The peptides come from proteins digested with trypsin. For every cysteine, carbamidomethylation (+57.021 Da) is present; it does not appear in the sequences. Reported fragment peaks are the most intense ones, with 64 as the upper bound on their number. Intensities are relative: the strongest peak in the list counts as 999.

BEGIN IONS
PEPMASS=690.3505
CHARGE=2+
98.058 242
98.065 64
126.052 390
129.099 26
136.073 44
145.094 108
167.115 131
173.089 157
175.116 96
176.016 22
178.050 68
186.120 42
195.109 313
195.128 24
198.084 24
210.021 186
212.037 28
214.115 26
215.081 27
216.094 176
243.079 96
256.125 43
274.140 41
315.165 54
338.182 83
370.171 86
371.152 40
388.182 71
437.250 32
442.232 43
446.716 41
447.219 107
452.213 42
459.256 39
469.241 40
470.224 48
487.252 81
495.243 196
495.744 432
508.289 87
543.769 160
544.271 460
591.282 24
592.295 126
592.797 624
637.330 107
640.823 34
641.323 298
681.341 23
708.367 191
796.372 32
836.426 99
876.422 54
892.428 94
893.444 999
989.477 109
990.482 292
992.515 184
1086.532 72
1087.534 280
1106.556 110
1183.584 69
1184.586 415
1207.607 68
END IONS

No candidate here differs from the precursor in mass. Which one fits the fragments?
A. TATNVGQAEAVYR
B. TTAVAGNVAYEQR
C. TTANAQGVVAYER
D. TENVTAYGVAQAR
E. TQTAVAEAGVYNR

TATNVGQAEAVYR (A).

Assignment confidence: firm, 99%
Fragment annotation:
Y immonium: 136.073
b2: 173.089
y1: 175.116
b3-H2O: 256.125
b3: 274.140
int TNV: 315.165
y2: 338.182
b4-H2O: 370.171
b4-NH3: 371.152
b4: 388.182
y3: 437.250
a5: 459.256
b5-H2O: 469.241
b5-NH3: 470.224
b5: 487.252
y4: 508.289
b6: 544.271
y5: 637.330
parent-H2O(2+): 681.341
y6: 708.367
y7: 836.426
y8-NH3: 876.422
y8: 893.444
y9: 992.515
y10: 1106.556
y11: 1207.607